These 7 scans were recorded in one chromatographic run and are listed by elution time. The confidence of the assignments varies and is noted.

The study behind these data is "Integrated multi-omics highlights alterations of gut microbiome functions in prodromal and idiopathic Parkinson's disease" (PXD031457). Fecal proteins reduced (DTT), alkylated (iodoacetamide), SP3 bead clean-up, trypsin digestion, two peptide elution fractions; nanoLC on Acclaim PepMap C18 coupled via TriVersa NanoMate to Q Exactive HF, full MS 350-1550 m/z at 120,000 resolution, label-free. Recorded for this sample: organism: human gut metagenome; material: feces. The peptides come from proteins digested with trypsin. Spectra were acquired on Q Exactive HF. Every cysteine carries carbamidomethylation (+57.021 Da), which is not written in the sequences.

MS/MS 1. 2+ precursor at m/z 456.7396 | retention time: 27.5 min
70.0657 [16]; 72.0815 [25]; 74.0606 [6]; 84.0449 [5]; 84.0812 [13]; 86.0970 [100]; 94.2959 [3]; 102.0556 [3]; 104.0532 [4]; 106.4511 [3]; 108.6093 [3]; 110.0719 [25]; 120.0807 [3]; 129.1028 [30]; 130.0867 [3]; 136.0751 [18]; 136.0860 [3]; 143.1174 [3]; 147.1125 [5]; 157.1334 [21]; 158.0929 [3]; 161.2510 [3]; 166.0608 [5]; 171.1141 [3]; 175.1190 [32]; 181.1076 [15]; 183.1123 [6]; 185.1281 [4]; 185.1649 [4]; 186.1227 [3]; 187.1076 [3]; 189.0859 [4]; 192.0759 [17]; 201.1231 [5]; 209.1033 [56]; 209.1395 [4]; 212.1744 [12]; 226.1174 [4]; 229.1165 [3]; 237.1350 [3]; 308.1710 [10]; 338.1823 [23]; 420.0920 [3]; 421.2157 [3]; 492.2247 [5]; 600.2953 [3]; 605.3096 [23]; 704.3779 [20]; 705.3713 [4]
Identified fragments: 175.1190 = y1, 492.2247 = y4, 605.3096 = y5, 704.3779 = y6, 421.2157 = y7 2+, 209.1033 = b2, 308.1710 = b3, 158.0929 = y1-NH3, 181.1076 = a2, 157.1334 = int. IA-CO, 185.1281 = int. IA, 209.1395 = int. HV-CO, 237.1350 = int. HV, 72.0815 = imm. V, 86.0970 = imm. L/I, 104.0532 = imm. M, 110.0719 = imm. H
Candidate: AHVIAMDR
Confidence in the match: more likely than not

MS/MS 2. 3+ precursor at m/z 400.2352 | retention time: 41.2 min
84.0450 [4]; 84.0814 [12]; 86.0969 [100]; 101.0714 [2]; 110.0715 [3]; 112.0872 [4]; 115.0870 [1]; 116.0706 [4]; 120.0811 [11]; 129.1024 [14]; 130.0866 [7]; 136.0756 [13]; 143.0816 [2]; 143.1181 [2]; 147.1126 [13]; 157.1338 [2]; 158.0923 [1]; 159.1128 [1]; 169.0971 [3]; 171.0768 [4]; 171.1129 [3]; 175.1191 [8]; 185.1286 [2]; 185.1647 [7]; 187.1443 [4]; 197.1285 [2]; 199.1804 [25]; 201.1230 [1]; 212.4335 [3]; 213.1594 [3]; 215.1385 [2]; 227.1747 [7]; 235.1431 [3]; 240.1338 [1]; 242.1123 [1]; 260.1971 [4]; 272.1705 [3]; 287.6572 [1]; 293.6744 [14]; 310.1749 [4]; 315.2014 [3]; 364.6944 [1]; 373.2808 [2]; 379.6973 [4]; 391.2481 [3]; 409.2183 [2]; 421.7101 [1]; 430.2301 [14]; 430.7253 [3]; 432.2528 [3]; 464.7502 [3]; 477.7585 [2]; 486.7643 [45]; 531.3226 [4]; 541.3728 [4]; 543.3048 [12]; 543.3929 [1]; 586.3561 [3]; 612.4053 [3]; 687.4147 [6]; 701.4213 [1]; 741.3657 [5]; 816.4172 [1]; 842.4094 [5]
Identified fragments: 175.1191 = y1, 293.6744 = y5 2+, 379.6973 = y7 2+, 486.7643 = y9 2+, 543.3048 = y10 2+, 227.1747 = b2, 158.0923 = y1-NH3, 741.3657 = y7-NH3, 842.4094 = y8-NH3, 421.7101 = y8-NH3 2+, 477.7585 = y9-H2O 2+, 199.1804 = a2, 187.1443 = int. LT-CO, 197.1285 = int. LT-H2O, 215.1385 = int. LT, 86.0969 = imm. L/I, 112.0872 = imm. R-NH3
Candidate: IILTGDRPTGR
Confidence in the match: highly likely
Elemental formula: C51H91N17O16; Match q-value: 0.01

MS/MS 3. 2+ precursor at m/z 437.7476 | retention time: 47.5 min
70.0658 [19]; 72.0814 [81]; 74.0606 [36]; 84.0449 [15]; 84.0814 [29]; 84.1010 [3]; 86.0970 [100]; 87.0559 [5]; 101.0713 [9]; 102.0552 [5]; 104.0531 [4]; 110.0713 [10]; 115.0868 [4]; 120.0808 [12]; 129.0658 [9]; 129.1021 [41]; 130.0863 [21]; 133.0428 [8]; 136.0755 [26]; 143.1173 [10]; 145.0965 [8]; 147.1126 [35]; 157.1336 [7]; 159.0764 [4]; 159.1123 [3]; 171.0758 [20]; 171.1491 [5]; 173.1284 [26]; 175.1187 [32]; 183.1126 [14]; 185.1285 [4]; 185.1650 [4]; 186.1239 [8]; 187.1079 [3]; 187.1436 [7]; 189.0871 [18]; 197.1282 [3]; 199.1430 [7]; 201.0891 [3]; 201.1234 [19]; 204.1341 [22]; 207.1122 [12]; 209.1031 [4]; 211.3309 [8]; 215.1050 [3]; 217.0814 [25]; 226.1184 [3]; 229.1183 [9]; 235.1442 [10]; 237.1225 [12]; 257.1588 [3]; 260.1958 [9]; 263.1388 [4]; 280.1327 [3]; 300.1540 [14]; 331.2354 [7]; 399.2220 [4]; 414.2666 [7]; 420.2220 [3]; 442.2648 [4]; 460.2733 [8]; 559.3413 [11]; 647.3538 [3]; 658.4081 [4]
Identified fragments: 147.1126 = y1, 260.1958 = y2, 331.2354 = y3, 460.2733 = y4, 559.3413 = y5, 658.4081 = y6, 217.0814 = b2, 129.1021 = y1-H2O, 130.0863 = y1-NH3, 442.2648 = y4-H2O, 74.0606 = a1, 189.0871 = a2, 157.1336 = int. AL-CO, 171.1491 = int. VV-CO, 185.1285 = int. AL, 199.1430 = int. VV, 201.1234 = int. VE-CO, 229.1183 = int. VE, 300.1540 = int. VEA, 399.2220 = int. VVEA, 72.0814 = imm. V, 84.0449 = imm. E-H2O, 84.0814 = imm. K-NH3, 86.0970 = imm. L/I, 102.0552 = imm. E
Candidate: TDVVEALK
Confidence in the match: highly likely
Elemental formula: C38H67N9O14; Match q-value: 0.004

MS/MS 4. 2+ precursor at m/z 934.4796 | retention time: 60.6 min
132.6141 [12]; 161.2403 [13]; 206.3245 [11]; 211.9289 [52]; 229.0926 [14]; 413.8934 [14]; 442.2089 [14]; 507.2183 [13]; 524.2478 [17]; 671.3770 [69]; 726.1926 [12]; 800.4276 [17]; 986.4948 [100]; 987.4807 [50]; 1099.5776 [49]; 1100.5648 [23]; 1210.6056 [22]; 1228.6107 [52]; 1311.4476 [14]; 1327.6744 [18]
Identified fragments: 671.3770 = y6, 800.4276 = y7, 986.4948 = y9, 1099.5776 = y10, 1228.6107 = y11, 1327.6744 = y12, 1210.6056 = y11-H2O, 524.2478 = b5-NH3, 229.0926 = int. NN
Candidate: VVNNNVEIGEEPVVNSR
Confidence in the match: highly likely
Elemental formula: C78H130N24O29; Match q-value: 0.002

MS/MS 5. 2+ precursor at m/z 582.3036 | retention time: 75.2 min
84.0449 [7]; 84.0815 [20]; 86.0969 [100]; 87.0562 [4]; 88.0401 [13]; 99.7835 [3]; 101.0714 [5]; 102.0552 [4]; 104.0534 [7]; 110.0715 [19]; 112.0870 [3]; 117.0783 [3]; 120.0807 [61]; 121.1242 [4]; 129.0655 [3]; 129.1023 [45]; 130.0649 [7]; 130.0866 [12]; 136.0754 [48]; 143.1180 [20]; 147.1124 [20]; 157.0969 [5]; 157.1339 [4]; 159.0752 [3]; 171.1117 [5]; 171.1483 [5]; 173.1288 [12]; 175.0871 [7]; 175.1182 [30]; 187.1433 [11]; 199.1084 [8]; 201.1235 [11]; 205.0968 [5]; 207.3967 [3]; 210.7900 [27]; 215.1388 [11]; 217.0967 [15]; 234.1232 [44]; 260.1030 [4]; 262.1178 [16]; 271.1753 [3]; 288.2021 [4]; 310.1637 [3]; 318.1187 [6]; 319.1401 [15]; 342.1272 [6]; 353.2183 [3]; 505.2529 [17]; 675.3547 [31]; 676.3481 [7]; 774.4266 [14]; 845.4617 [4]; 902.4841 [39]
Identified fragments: 175.1182 = y1, 505.2529 = y4, 675.3547 = y6, 774.4266 = y7, 845.4617 = y8, 902.4841 = y9, 262.1178 = b2, 319.1401 = b3, 318.1187 = y2-NH3, 87.0562 = a1, 234.1232 = a2, 101.0714 = int. GA-CO, 129.0655 = int. GA, 129.1023 = int. VG-CO, 143.1180 = int. AV-CO, 157.0969 = int. VG, 171.1117 = int. AV, 205.0968 = int. FG, 86.0969 = imm. L/I, 112.0870 = imm. R-NH3, 120.0807 = imm. F
Candidate: NFGAVGIGLCR
Confidence in the match: highly likely
Elemental formula: C50H82N16O14S; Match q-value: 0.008

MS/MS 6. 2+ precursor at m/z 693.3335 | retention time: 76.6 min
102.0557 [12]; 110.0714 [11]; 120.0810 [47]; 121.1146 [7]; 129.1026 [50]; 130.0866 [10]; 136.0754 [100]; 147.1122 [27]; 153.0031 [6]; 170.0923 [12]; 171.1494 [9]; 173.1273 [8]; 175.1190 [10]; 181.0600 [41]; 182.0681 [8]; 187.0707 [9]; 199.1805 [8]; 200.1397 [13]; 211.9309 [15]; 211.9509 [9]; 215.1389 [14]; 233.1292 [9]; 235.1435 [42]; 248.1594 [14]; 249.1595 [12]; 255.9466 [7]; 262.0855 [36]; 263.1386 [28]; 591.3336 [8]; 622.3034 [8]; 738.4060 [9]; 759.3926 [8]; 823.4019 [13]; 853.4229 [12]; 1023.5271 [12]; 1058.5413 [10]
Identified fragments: 147.1122 = y1, 248.1594 = y2, 591.3336 = y5, 738.4060 = y6, 853.4229 = y7, 1023.5271 = y9, 262.0855 = b2, 129.1026 = y1-H2O, 130.0866 = y1-NH3, 102.0557 = imm. E, 120.0810 = imm. F
Candidate: NM(ox)TGLDFTEITK
Confidence in the match: highly likely
Elemental formula: C59H96N14O22S; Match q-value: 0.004

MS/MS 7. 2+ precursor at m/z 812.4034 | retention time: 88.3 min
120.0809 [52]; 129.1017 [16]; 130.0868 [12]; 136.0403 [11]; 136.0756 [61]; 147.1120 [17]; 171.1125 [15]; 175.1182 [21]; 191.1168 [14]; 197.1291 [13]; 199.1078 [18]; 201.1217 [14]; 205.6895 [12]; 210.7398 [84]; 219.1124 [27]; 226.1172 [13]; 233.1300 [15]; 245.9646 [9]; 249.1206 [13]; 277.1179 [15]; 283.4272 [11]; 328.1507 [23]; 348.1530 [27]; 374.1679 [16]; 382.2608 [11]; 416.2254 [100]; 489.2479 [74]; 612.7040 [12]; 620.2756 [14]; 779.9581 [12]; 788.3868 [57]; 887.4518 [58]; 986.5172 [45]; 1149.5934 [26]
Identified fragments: 175.1182 = y1, 416.2254 = y4, 788.3868 = y8, 887.4518 = y9, 986.5172 = y10, 1149.5934 = y11, 199.1078 = b2, 328.1507 = b3, 620.2756 = b5-H2O, 171.1125 = a2, 201.1217 = int. SI, 249.1206 = int. EF-CO, 277.1179 = int. EF, 374.1679 = int. PEF, 120.0809 = imm. F, 136.0756 = imm. Y
Candidate: TPEFYVVSIGDGPSR
Confidence in the match: almost certain
Elemental formula: C73H110N18O24; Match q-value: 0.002